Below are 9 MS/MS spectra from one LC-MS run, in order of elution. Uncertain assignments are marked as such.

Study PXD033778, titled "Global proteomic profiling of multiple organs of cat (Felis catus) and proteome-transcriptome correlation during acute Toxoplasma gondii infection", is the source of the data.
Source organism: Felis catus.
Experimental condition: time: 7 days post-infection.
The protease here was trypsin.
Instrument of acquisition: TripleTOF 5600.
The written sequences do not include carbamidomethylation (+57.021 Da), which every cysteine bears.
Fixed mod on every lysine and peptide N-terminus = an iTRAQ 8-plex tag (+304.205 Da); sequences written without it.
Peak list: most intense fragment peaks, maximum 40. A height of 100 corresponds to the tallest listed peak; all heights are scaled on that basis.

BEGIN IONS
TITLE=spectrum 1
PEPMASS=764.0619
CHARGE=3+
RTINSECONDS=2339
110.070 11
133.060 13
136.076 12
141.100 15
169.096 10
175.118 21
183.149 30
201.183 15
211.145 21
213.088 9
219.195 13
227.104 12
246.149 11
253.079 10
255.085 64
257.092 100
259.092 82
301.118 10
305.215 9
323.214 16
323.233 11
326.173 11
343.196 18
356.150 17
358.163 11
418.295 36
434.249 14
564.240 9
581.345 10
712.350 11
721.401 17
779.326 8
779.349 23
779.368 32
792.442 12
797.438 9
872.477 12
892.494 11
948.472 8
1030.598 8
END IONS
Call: IYSFGLGGNGQLGTGSTSNR
Probability correct: 60%
Could also be: none
Ion assignments: {"y1 +R": 175.12, "y8": 779.37, "b1 +I": 418.30, "b5": 872.48, "b4-18": 797.44, "imm(Y)": 136.08, "whole tag": 305.22}

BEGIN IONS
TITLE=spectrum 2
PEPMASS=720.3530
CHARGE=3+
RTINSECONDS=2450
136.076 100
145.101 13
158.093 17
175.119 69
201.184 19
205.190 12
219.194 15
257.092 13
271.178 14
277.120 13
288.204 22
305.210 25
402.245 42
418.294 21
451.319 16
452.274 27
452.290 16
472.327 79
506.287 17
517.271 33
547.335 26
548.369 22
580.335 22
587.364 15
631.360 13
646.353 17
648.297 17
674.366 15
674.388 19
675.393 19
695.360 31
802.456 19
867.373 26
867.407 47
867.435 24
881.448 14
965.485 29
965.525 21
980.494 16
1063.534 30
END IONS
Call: IEFEEVDITMSEEQR
Probability correct: 90%
Could also be: none
Calculated monoisotopic mass: 2158.0407 Da
Matched intensity: 17%
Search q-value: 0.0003
Source protein: SH3 domain binding glutamate rich protein like 2 (SH3BGRL2, A0ABI7Y875)
Ion assignments: {"y1 +R": 175.12, "y5": 648.30, "b1 +I": 418.29, "b2 +E": 547.34, "y1-17": 158.09, "whole tag": 305.21}

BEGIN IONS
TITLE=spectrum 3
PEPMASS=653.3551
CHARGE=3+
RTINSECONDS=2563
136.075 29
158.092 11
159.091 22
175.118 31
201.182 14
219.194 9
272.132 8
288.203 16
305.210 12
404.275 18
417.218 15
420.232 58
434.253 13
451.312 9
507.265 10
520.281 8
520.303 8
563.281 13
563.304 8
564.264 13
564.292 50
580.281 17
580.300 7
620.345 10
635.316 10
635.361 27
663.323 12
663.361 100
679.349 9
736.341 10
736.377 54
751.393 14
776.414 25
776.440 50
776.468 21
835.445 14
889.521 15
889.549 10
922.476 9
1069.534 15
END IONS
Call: DSGVIIFSVGVYGANR
Probability correct: 99%
Could also be: none
Calculated monoisotopic mass: 1957.0576 Da
Matched intensity: 67%
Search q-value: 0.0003
Source protein: VWFA domain-containing protein (COL6A6, A0ABI7ZNB0)
Ion assignments: {"y1 +R": 175.12, "y4 +GAN": 417.22, "y5 +Y": 580.28, "y6 +V": 679.35, "y7 +G": 736.38, "y8 +V": 835.45, "y9 +S": 922.48, "y10 +F": 1069.53, "b1 +D": 420.23, "b2 +S": 507.27, "b3 +G": 564.29, "b4 +V": 663.36, "b5 +I": 776.44, "b6 +I": 889.52, "y1-17": 158.09, "y2-17": 272.13, "a4": 635.36, "imm(Y)": 136.08, "whole tag": 305.21}

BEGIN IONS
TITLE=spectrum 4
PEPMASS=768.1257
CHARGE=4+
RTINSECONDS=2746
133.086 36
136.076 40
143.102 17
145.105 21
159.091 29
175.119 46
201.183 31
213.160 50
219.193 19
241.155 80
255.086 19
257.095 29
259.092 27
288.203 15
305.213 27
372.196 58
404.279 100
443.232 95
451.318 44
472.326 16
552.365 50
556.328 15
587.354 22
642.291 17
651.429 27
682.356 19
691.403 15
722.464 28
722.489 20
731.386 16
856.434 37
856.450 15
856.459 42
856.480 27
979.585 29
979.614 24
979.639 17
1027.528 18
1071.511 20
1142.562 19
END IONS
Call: VPGSYAGALCGLCGNFNGNPGDDLALR
Probability correct: 90%
Could also be: none
Calculated monoisotopic mass: 3068.4751 Da
Matched intensity: 23%
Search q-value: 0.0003
Source protein: VWFD domain-containing protein (FCGBP, A0ABI8AHQ9)
Ion assignments: {"y1 +R": 175.12, "y2 +L": 288.20, "y4 +LA": 472.33, "y5 +D": 587.35, "y8 +PGD": 856.45, "y10 +GN": 1027.53, "b1 +V": 404.28, "imm(Y)": 136.08, "whole tag": 305.21}

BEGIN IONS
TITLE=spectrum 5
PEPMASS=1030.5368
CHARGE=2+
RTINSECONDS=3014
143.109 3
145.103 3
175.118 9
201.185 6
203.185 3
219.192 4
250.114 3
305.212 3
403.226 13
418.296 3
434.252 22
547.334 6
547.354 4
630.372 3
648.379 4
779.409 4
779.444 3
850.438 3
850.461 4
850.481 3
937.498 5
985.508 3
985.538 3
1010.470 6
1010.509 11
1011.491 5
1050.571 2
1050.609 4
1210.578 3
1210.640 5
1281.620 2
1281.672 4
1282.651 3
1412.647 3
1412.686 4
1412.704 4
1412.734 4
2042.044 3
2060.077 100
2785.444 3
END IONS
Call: ELTMASLPFTFDVER
Probability correct: 99%
Could also be: none
Calculated monoisotopic mass: 2059.0603 Da
Matched intensity: 32%
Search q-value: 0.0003
Source protein: 5'-3' exoribonuclease (XRN2, A0ABI7VXA7)
Ion assignments: {"y1 +R": 175.12, "y3 +VE": 403.23, "y8": 1010.51, "y11 +ASL": 1281.67, "y12 +M": 1412.69, "b1 +E": 434.25, "b2 +L": 547.33, "b3 +T": 648.38, "b5 +MA": 850.46, "b6 +S": 937.50, "b7 +L": 1050.57, "b3-18": 630.37, "whole tag": 305.21}

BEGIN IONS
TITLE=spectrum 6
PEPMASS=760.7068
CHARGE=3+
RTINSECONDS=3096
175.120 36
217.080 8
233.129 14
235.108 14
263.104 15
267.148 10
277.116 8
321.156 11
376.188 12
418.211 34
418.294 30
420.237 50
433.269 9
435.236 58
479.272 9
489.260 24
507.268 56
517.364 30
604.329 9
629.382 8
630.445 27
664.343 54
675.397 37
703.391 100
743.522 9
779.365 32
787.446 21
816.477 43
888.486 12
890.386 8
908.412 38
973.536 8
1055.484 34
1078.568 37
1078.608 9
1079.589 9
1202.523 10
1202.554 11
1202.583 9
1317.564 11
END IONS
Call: DSPVLFDFFEDTQPYR
Probability correct: 99%
Could also be: none
Calculated monoisotopic mass: 2279.1053 Da
Matched intensity: 78%
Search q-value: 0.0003
Source protein: Histidine-rich glycoprotein (HRG, A0ABI7ZG80)
Ion assignments: {"y1 +R": 175.12, "y3 +PY": 435.24, "y5 +TQ": 664.34, "y6 +D": 779.37, "y7 +E": 908.41, "y8 +F": 1055.48, "y9 +F": 1202.55, "y10 +D": 1317.56, "b1 +D": 420.24, "b2 +S": 507.27, "b3 +P": 604.33, "b4 +V": 703.39, "b5 +L": 816.48, "b7 +FD": 1078.57, "y2-17": 321.16, "y3-17": 418.21, "y7-18": 890.39, "b2-18": 489.26, "a2": 479.27, "a4": 675.40, "DT internal": 217.08, "FD-28 internal": 235.11, "FD internal": 263.10, "FE internal": 277.12, "LFD internal": 376.19}

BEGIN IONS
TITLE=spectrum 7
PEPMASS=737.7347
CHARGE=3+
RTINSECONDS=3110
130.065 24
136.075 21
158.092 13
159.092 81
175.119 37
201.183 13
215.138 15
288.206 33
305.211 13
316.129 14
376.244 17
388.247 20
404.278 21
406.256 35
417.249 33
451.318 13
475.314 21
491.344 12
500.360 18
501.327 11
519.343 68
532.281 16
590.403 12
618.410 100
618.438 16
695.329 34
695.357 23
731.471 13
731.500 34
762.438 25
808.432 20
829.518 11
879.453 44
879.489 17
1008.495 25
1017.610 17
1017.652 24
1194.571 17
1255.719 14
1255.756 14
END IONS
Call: TLVLTGQWEALYDEIR
Probability correct: 99%
Could also be: none
Calculated monoisotopic mass: 2210.1890 Da
Matched intensity: 69%
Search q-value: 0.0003
Source protein: deoxyribose-phosphate aldolase (DERA, A0ABI7Z4I7)
Ion assignments: {"y1 +R": 175.12, "y2 +I": 288.21, "y3 +E": 417.25, "y4 +D": 532.28, "y5 +Y": 695.33, "y6 +L": 808.43, "y7 +A": 879.45, "y8 +E": 1008.50, "y9 +W": 1194.57, "b1 +T": 406.26, "b2 +L": 519.34, "b3 +V": 618.41, "b4 +L": 731.50, "b7 +TGQ": 1017.61, "y1-17": 158.09, "b2-18": 501.33, "a2": 491.34, "LT internal": 215.14, "WE internal": 316.13, "imm(Y)": 136.08, "imm(W)": 159.09, "whole tag": 305.21}

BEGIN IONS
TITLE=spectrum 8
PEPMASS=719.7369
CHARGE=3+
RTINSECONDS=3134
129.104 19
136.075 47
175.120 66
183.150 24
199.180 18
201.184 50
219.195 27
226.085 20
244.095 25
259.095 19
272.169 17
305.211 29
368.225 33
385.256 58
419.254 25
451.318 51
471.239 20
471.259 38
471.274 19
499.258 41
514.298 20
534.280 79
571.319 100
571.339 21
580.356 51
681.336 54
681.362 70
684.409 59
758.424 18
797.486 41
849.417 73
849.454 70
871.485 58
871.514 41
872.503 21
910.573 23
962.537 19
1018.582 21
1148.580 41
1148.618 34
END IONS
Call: NDFPAIEGVLLLGEPIR
Probability correct: 90%
Could also be: none
Calculated monoisotopic mass: 2156.2148 Da
Matched intensity: 47%
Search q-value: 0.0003
Source protein: Haloacid dehalogenase like hydrolase domain containing 5 (HDHD5, A0ABI8A0P4)
Ion assignments: {"y1 +R": 175.12, "y3 +PI": 385.26, "y4 +E": 514.30, "y5 +G": 571.32, "y6 +L": 684.41, "y7 +L": 797.49, "y8 +L": 910.57, "b1 +N": 419.25, "b2 +D": 534.28, "b3 +F": 681.36, "b5 +PA": 849.45, "b6 +I": 962.54, "b8 +EG": 1148.58, "y3-17": 368.23, "whole tag": 305.21}

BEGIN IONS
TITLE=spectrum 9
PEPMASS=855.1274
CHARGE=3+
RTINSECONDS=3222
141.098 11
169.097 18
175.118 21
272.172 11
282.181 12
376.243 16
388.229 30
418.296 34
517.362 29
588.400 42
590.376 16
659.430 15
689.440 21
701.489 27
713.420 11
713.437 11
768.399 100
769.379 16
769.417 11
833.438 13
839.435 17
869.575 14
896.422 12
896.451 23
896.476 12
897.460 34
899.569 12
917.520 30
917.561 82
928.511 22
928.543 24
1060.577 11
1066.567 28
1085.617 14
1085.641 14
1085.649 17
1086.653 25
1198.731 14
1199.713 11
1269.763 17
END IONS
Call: ATLVLDSLQDFQPELFGLPR
Probability correct: 90%
Could also be: none
Calculated monoisotopic mass: 2562.4000 Da
Matched intensity: 21%
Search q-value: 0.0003
Source protein: Pseudouridine 5'-phosphatase (PUDP, A0ABI7VXN7)
Ion assignments: {"y1 +R": 175.12, "y2 +P": 272.17, "y8": 928.51, "b1 +A": 376.24, "b3 +TL": 590.38, "b4 +V": 689.44, "b6 +LD": 917.56}